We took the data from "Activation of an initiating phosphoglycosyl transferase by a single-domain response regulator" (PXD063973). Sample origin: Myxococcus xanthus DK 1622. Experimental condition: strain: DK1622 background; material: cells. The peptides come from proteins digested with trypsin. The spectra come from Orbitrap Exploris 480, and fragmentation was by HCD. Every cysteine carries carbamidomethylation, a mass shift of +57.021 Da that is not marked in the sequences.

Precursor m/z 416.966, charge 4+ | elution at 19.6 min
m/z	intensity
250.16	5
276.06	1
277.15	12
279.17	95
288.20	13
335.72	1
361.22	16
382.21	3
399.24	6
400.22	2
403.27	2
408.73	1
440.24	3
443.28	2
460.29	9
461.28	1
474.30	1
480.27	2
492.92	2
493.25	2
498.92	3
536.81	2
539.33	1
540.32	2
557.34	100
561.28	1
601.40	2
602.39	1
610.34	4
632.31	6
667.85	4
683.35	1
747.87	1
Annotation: 403.27 y4 | 474.30 y5 | 480.27 y9^2 | 498.92 y13^3 | 536.81 y10^2 | 610.34 y11^2 | 667.85 y12^2 | 747.87 y13^2
Top candidate: AVCDFIREEAAGAKK
Certainty: 90%
Modified residues: only the fixed ones
Chemical formula: C71H117N21O23S
Monoisotopic mass: 1663.8352 Da
Explained intensity: 6%
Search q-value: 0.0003
Source protein: Fic family protein (MXAN_2985, Q1D829)
Position in protein: 122-136
Protein's organism: Myxococcus xanthus
Measured neutral mass: 1663.835 Da